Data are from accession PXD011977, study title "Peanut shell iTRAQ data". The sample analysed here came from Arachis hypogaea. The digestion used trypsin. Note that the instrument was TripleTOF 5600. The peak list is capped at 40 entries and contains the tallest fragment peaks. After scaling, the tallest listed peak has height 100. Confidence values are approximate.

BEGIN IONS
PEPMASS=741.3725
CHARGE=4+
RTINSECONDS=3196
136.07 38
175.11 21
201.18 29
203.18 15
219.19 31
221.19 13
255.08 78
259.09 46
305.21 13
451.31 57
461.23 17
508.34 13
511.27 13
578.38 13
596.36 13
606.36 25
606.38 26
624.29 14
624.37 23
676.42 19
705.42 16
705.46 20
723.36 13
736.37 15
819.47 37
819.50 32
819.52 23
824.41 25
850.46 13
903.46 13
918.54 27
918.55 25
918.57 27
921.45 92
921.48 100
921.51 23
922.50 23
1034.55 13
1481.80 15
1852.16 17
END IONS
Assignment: [iTRAQ8plex]-TSLVNVVATGGYSEDMIPTVGFNMR
Chance of being right: 0.90
Formula: C122[13C]7H208N33[15N]O41S2
Bond coverage: 8 of 24
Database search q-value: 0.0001
From protein: ADP-ribosylation factor-like protein (Ahy_Scaffold1g107023, A0A444WUB1)
Residues: 33-57
Species: Arachis hypogaea
Observed mass: 2961.461 Da
Stretches of unproven order: T1-L3, V4-N5, V7-M16, G21-R25
Fragment annotation: intact tag (305.21), y8^2 (461.23), a3 (578.38), b3 (606.38), y5 (624.29), y6 (723.36), b5 (819.50), y7 (824.41), y8-H2O (903.46), b6 (918.55), y8 (921.45), y9 (1034.55)